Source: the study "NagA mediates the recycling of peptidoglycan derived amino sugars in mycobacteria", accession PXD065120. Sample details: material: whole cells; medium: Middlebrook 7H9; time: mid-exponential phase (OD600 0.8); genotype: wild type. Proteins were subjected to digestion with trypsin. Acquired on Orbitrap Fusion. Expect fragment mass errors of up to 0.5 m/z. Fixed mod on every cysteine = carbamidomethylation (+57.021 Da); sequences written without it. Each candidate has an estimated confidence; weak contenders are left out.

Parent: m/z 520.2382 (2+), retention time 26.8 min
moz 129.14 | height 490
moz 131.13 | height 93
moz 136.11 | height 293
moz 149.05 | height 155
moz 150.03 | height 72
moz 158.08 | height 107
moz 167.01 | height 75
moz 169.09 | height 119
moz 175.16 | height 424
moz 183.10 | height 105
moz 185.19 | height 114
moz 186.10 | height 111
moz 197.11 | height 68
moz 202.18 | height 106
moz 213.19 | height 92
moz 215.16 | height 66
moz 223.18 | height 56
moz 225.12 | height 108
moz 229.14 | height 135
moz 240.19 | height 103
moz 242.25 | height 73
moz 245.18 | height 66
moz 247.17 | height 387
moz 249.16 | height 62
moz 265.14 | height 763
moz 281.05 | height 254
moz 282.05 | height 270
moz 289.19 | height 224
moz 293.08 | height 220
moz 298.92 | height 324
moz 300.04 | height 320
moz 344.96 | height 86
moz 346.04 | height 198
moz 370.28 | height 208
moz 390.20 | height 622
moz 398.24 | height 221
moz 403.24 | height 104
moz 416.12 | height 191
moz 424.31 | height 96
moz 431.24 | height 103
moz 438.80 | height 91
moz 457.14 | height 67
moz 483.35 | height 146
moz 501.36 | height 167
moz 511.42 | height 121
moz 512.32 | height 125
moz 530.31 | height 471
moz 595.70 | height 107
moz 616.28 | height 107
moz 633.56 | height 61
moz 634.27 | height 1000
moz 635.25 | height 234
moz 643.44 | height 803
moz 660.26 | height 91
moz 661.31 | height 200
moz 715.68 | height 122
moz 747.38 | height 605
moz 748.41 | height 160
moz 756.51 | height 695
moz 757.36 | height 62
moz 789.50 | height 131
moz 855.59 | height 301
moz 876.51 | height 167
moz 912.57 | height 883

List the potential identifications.
  EYLDETGGR (99%)

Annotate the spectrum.
136.11: imm. Y
158.08: y1-NH3
175.16: y1
215.16: y2-NH3
265.14: a2
289.19: y3
293.08: b2
390.20: y4
511.42: parent-H2O++
616.28: y6-H2O
634.27: y6
635.25: y6 isotope
747.38: y7
748.41: y7 isotope

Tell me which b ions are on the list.
b2.

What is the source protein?
Uncharacterized oxidoreductase MSMEG_1603/MSMEI_1564 (MSMEG_1603, A0QSU4), residues 251 to 259.

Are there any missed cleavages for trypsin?
Missed cleavages: none.